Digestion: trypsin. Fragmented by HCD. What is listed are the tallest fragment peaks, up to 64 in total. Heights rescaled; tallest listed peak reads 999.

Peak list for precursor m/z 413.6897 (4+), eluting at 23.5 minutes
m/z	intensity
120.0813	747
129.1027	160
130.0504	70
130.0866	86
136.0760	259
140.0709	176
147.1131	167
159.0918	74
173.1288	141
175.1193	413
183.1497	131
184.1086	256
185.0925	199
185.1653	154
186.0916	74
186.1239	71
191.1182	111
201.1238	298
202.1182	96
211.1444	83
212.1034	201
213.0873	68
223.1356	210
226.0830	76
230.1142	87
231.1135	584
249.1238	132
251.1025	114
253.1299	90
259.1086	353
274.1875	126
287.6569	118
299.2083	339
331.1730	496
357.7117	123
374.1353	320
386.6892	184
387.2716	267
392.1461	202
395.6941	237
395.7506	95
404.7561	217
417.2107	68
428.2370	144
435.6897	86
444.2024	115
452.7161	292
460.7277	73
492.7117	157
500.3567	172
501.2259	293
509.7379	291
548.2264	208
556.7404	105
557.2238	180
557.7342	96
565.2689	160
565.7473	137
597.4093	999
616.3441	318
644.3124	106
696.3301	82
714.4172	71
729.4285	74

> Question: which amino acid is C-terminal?
R = arginine.

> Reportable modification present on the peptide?
The answer is no.

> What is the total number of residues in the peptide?
Its length is 13 residues.

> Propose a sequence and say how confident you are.
#1 EFDLENNESENRR: 99%

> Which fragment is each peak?
120.0813 → immonium F
175.1193 → y1
223.1356 → y3^2+
249.1238 → a2
259.1086 → b2-H2O
287.6569 → y4^2+
331.1730 → y5^2+
374.1353 → b3-H2O
386.6892 → y6-H2O^2+
392.1461 → b3
395.6941 → y6^2+
428.2370 → y3-NH3
444.2024 → y7-NH3^2+
452.7161 → y7^2+
501.2259 → y8-NH3^2+
509.7379 → y8^2+
565.7473 → y9-NH3^2+
644.3124 → y5-NH3

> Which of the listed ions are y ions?
y1, y3, y4, y5, y6, y7 and y8.

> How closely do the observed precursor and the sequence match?
Computed m/z 413.6881, giving +3.8 ppm error.

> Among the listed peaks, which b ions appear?
b3.